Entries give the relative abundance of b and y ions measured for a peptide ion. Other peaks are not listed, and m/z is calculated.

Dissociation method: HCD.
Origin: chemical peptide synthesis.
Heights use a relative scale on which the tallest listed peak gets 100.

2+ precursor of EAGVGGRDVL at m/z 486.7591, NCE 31
132.102 6 y(1)
201.087 6 b(2)
258.108 6 b(3)
559.320 10 y(5)
616.341 100 y(6)
715.410 6 y(7)
742.348 2 b(8)
772.431 34 y(8)
841.416 2 b(9)
843.468 4 y(9)

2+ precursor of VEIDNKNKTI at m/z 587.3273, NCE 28
132.102 4 y(1)
229.118 100 b(2)
233.150 32 y(2)
342.202 6 b(3)
359.216 4 y(6)(2+)
361.245 5 y(3)
416.730 6 y(7)(2+)
457.229 6 b(4)
471.256 12 b(8)(2+)
473.272 62 y(8)(2+)
475.287 7 y(4)
521.780 61 b(9)(2+)
537.793 31 y(9)(2+)
571.272 3 b(5)
603.382 6 y(5)
699.367 5 b(6)
717.425 19 y(6)
813.410 9 b(7)
832.452 40 y(7)
941.505 25 b(8)
945.536 51 y(8)
1042.553 1 b(9)
1074.579 8 y(9)

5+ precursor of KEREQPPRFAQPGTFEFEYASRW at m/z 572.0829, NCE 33
205.097 25 y(1)
260.137 3 y(4)(2+)
341.669 13 y(5)(2+)
361.198 8 y(2)
414.246 1 b(3)
448.230 54 y(3)
456.577 25 b(11)(3+)
488.928 2 b(12)(3+)
507.936 21 b(13)(3+)
511.281 2 b(8)(2+)
519.267 83 y(4)
541.618 23 b(14)(3+)
543.289 2 b(4)
590.641 2 b(15)(3+)
620.333 7 b(10)(2+)
633.655 5 b(16)(3+)
682.331 75 y(5)
684.363 100 b(11)(2+)
761.400 29 b(13)(2+)
809.370 4 y(13)(2+)
811.373 20 y(6)
811.924 35 b(14)(2+)
885.458 20 b(15)(2+)
949.979 41 b(16)(2+)
958.442 5 y(7)
1023.513 3 b(17)(2+)

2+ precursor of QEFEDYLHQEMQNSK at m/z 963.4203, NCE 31
147.113 16 y(1)
234.145 40 y(2)
258.108 41 b(2)
348.188 45 y(3)
405.177 18 b(3)
476.246 26 y(4)
501.227 9 y(8)(2+)
534.219 7 b(4)
607.287 45 y(5)
639.301 8 y(10)(2+)
696.814 6 y(11)(2+)
736.329 39 y(6)
761.336 11 y(12)(2+)
812.310 7 b(6)
834.870 29 y(13)(2+)
864.388 51 y(7)
1001.447 100 y(8)
1062.453 23 b(8)
1114.531 43 y(9)
1277.594 30 y(10)
1392.621 27 y(11)
1521.664 7 y(12)
1668.732 9 y(13)

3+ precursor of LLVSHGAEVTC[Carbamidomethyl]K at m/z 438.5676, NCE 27
147.113 4 y(1)
227.175 15 b(2)
307.143 7 y(2)
408.191 8 y(3)
451.213 57 y(8)(2+)
494.729 46 y(9)(2+)
507.260 4 y(4)
544.264 100 y(10)(2+)
600.806 55 y(11)(2+)
636.302 4 y(5)
707.339 4 y(6)
764.361 23 y(7)
901.420 3 y(8)
988.452 4 y(9)

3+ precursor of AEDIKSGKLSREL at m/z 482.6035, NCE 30
132.102 2 y(1)
201.087 25 b(2)
316.114 13 b(3)
445.259 10 y(8)(2+)
504.278 20 y(4)
509.306 34 y(9)(2+)
565.848 32 y(10)(2+)
617.362 20 y(5)
623.362 100 y(11)(2+)
687.883 39 y(12)(2+)
802.478 7 y(7)
889.510 24 y(8)
1017.605 4 y(9)

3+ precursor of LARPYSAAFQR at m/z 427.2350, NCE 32
175.119 32 y(1)
185.128 5 b(2)
225.627 9 y(3)(2+)
261.145 2 y(4)(2+)
301.176 3 b(5)(2+)
303.178 38 y(2)
341.230 19 b(3)
344.692 4 b(6)(2+)
380.211 3 b(7)(2+)
438.282 3 b(4)
450.246 82 y(3)
470.238 4 y(8)(2+)
521.283 100 y(4)
548.288 16 y(9)(2+)
583.807 68 y(10)(2+)
592.320 36 y(5)
601.346 22 b(5)
679.352 17 y(6)
688.378 30 b(6)
759.415 23 b(7)
830.452 5 b(8)
842.416 4 y(7)
939.468 15 y(8)

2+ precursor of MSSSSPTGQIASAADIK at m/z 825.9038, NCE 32
147.113 11 y(1)
219.080 18 b(2)
260.197 25 y(2)
306.112 8 b(3)
375.224 8 y(3)
393.144 2 b(4)
446.261 10 y(4)
480.176 3 b(5)
517.298 9 y(5)
586.320 37 y(12)(2+)
604.330 25 y(6)
629.836 7 y(13)(2+)
675.367 39 y(7)
760.384 1 y(16)(2+)
788.451 23 y(8)
863.356 1 b(9)
916.510 7 y(9)
973.531 28 y(10)
976.440 2 b(10)
1074.579 19 y(11)
1171.632 100 y(12)
1258.664 16 y(13)
1345.696 7 y(14)
1432.728 4 y(15)
1519.760 4 y(16)

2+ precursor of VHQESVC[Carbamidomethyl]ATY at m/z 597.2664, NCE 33
182.081 100 y(1)
237.135 45 b(2)
283.129 80 y(2)
291.138 4 b(5)(2+)
340.672 4 b(6)(2+)
354.166 3 y(3)
365.193 31 b(3)
420.687 5 b(7)(2+)
494.236 29 b(4)
506.729 7 b(9)(2+)
581.268 37 b(5)
680.336 47 b(6)
840.367 39 b(7)
911.404 41 b(8)
1012.452 7 b(9)

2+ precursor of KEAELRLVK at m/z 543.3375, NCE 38
147.113 26 y(1)
246.181 4 y(2)
258.145 10 b(2)
329.182 3 b(3)
359.265 3 y(3)
364.208 8 b(6)(2+)
420.751 3 b(7)(2+)
458.225 3 b(4)
470.285 10 b(8)(2+)
479.290 4 y(8)(2+)
515.366 5 y(4)
628.450 41 y(5)
727.410 6 b(6)
757.493 19 y(6)
828.530 91 y(7)
840.494 5 b(7)
939.562 19 b(8)
957.573 100 y(8)

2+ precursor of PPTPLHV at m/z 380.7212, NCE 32
118.086 5 y(1)
195.113 5 b(2)
233.145 1 y(4)(2+)
255.145 100 y(2)
296.160 15 b(3)
322.182 8 b(6)(2+)
332.195 17 y(6)(2+)
368.229 8 y(3)
393.213 3 b(4)
465.282 72 y(4)
506.297 54 b(5)
566.330 21 y(5)
643.356 4 b(6)
663.382 23 y(6)

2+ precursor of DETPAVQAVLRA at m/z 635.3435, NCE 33
245.077 99 b(2)
246.156 11 y(2)
329.206 1 y(6)(2+)
346.124 22 b(3)
359.240 12 y(3)
378.740 3 y(7)(2+)
458.309 15 y(4)
462.785 100 y(9)(2+)
513.309 16 y(10)(2+)
514.214 4 b(5)
529.346 34 y(5)
613.283 2 b(6)
657.404 57 y(6)
756.473 37 y(7)
827.510 24 y(8)
924.562 84 y(9)
1025.610 7 y(10)

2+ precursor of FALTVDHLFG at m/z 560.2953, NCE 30
219.113 100 b(2)
223.108 16 y(2)
332.197 13 b(3)
451.243 9 y(8)(2+)
473.251 11 y(4)
588.278 18 y(5)
687.346 20 y(6)
784.399 11 b(7)
788.394 49 y(7)
897.483 11 b(8)
901.478 54 y(8)
972.515 18 y(9)

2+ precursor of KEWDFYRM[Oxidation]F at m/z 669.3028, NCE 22
166.086 8 y(1)
258.145 23 b(2)
313.122 10 y(2)
444.224 16 b(3)
469.223 16 y(3)
513.246 8 b(7)(2+)
559.251 69 b(4)
586.763 20 b(8)(2+)
605.255 7 y(8)(2+)
632.286 31 y(4)
706.320 11 b(5)
779.354 78 y(5)
869.383 10 b(6)
894.381 34 y(6)
1025.484 7 b(7)
1080.461 100 y(7)
1209.503 94 y(8)